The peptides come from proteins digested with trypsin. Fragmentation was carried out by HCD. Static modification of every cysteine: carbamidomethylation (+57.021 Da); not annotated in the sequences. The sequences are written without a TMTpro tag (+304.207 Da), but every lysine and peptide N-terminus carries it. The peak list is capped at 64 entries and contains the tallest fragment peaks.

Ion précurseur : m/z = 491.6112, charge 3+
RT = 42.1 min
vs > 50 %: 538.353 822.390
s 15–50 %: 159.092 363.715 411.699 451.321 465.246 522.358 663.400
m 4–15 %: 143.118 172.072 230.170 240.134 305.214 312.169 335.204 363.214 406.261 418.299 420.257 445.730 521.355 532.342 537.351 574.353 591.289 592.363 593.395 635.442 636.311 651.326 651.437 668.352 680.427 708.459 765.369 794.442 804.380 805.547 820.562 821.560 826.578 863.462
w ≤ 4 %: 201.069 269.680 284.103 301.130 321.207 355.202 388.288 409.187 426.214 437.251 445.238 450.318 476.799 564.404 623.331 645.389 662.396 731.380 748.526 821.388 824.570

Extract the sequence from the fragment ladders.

Charge 3+ and m/z 491.6112 put the neutral mass of the precursor at 1471.812 Da.

From a start of water plus a proton (19.018), the y ions read from the C-terminal end:
y1 451.321: +432.303 = K(+304.21)
y2 538.353: +87.032 = S
y3 651.437: +113.084 = L/I
y4 708.459: +57.022 = G
From the last y ion to the intact peptide (MH+): 764.36 = a gap (residues unknown)

Starting from a proton (1.007), the b series reads from the N-terminus:
b1 465.246: +464.239 = C(+57.02) with the terminal +304.21
b2 651.326: +186.080 = W
b3 765.369: +114.043 = N
b4 822.390: +57.021 = G
Remaining mass between the last b ion and MH+ - H2O: 632.42 = a gap (residues unknown)

Peptide match CWNGISK; calc. mass 1471.810 Da. The masses do not tell L from I, so that choice is not read from the ladders.

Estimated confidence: 99%
Ion assignments:
| m/z | ion |
|---|---|
| 159.092 | immonium W |
| 172.072 | int(NG) |
| 269.680 | y2(2+) |
| 301.130 | int(WN) |
| 305.214 | cleaved tag |
| 437.251 | a1 |
| 451.321 | y1 |
| 465.246 | b1 |
| 538.353 | y2 |
| 623.331 | a2 |
| 651.326 | b2 |
| 651.437 | y3 |
| 708.459 | y4 |
| 765.369 | b3 |
| 804.380 | b4-18 |
| 822.390 | b4 |
Probably mixed in: LSSAMSAAK, 3+, precursor 491.96. Ions: y2 522.358, b3 592.363, y3 593.395, b4 663.400, y4 680.427, b5 794.442